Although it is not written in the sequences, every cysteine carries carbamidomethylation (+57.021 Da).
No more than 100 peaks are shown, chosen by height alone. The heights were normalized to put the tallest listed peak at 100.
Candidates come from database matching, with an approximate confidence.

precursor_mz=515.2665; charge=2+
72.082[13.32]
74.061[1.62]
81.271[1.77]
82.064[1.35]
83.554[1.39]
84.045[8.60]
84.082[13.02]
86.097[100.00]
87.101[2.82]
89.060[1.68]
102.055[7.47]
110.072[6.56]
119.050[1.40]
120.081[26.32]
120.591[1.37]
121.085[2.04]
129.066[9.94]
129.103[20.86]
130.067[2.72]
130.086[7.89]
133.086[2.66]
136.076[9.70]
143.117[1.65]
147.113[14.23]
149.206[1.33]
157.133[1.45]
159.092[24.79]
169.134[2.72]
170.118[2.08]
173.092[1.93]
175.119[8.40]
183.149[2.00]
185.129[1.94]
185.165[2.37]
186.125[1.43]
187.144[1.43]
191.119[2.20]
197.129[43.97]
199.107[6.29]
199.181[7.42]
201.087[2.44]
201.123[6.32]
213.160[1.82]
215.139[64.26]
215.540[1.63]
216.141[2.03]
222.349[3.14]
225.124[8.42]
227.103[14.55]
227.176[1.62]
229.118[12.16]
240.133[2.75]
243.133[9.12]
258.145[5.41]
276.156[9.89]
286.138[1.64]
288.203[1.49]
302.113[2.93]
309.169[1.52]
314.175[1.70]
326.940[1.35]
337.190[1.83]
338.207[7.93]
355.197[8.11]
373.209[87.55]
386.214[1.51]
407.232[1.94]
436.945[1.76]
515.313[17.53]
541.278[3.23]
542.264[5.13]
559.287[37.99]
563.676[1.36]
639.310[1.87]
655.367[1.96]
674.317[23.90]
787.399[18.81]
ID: EILDWPEK (prob. 99%)
Elemental formula: C48H72N10O15
Calculated mass: 1028.5179 Da
Mass error: +0.6 ppm
Explained intensity: 73%
Cleavages seen: 6 of 7
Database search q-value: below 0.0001
Marked peaks:
imm E-18	84.05
imm K-17	84.08
imm L/I	86.10
imm L/I M+1	87.10
a1	102.06
y1-18	129.10
y1-17	130.09
y1	147.11
imm W	159.09
internal PE-28	199.11
internal IL-28	199.18
internal LD-28	201.12
a2	215.14
a2 M+1	216.14
b2-18	225.12
internal PE	227.10
internal IL	227.18
internal LD	229.12
b2	243.13
y2-18	258.15
y2	276.16
internal DW	302.11
b3-18	338.21
y3-18	355.20
y3	373.21
y4-18	541.28
y4-17	542.26
y4	559.29
b5-18	639.31
y5	674.32
y6	787.40

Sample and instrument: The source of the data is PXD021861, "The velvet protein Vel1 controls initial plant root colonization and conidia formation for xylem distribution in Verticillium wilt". Sample origin: Verticillium dahliae JR2. The sample: strain: JR2; material: mycelium; medium: potato dextrose medium; time: 72 h growth; extract: GFP-Trap affinity pull-down. The digest was prepared with trypsin. Acquisition instrument: Q Exactive HF. The software merged each recognised isotope cluster into one peak at charge 1.